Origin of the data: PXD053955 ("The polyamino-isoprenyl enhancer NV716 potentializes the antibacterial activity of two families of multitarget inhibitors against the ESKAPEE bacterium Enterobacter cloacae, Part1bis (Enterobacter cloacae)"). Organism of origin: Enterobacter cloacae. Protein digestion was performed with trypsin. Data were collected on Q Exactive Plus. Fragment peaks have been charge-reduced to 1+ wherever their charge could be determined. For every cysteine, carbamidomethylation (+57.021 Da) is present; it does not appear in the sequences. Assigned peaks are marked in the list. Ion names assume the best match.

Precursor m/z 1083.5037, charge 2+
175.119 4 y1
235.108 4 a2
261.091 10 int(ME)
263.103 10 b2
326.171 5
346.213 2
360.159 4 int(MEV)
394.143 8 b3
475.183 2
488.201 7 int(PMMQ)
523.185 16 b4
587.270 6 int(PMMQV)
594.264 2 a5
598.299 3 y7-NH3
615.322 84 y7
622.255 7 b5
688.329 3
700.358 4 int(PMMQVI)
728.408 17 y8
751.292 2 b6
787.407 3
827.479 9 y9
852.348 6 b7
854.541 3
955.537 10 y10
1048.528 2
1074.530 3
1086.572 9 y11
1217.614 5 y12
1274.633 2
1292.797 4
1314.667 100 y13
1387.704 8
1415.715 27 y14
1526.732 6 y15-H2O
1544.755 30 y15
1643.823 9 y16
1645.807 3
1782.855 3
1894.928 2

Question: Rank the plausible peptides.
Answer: DFMEVETPMMQVIPGGASAR
Conf.: 99%

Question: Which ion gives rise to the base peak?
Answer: m/z 1314.667 is assigned as y13, that is, the last 13 residues (PMMQVIPGGASAR), charge 1+.

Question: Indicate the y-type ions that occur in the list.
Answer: y1, y7, y8, y9, y10, y11, y12, y13, y14, y15 and y16.

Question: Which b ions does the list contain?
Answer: b2, b3, b4, b5, b6 and b7.

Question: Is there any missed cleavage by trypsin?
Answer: None present.